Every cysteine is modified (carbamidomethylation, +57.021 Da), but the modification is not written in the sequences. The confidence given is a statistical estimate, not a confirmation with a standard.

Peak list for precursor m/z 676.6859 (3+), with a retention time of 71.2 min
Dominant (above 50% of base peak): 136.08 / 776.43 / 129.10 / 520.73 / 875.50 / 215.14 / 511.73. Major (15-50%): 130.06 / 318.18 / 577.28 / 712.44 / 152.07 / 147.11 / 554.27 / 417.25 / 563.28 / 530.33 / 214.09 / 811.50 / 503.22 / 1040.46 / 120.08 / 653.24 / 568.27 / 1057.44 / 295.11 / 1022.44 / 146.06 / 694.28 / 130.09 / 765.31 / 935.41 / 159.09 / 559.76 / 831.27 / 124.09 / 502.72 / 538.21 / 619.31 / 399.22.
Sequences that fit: {"ELKDHTDSNIVVM(+15.99)LVGNK": "high, 90%"}
Chemical formula: C86H146N24O30S
Calculated monoisotopic mass: 2027.0357 Da
Error: +0.1 ppm
Matched intensity: 53%
Backbone bonds with an ion: 7 of 17
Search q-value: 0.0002
Precursor neutral mass: 2027.036 Da
Order not fixed by the main ion series: E1-N9, V12-M13, G16-N17
Annotation: {"129.10": "y1-H2O", "130.09": "y1-NH3", "147.11": "y1", "215.14": "a2", "318.18": "y3", "417.25": "y4", "511.73": "b9-H2O²⁺", "520.73": "b9²⁺", "530.33": "y5", "568.27": "b10-H2O²⁺", "577.28": "b10²⁺", "712.44": "y7-CH4SO", "776.43": "y7", "811.50": "y8-CH4SO", "875.50": "y8", "1022.44": "b9-H2O", "1040.46": "b9"}

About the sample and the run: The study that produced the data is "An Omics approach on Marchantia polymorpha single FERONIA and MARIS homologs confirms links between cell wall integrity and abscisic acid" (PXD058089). Source species: Marchantia polymorpha. Conditions of this sample: run type: fraction series; material: thallus with rhizoids; pooled conditions: Tak-1, Tak-2, Mpfer-1, Mpmri-1; extract: strong cation exchange fractionation; fraction: SCX fraction 8. Peptides were produced with trypsin as the protease. Tandem mass spectra were obtained on Q Exactive Plus by means of HCD fragmentation.